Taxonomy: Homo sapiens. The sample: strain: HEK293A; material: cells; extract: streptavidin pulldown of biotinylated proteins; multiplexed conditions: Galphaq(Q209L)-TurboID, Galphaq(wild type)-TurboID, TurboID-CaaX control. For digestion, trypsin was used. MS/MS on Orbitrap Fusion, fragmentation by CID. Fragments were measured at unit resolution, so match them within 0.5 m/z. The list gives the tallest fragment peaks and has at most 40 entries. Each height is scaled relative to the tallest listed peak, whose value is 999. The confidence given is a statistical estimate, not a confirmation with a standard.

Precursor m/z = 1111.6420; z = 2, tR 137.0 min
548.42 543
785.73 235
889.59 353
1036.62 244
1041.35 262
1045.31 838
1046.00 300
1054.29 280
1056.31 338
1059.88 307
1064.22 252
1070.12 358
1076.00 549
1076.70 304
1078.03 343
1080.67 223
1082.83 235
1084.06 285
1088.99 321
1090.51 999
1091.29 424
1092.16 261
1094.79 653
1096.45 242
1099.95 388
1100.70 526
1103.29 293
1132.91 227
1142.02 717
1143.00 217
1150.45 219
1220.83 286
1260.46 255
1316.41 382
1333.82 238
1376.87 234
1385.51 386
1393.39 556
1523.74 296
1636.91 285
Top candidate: NK(+304.21)LNDLEEALQQAK(+304.21)
ID confidence: 60%
Competing matches: something else (40%)
Peak labels: 889.59 = b5, 1220.83 = y8, 1333.82 = y9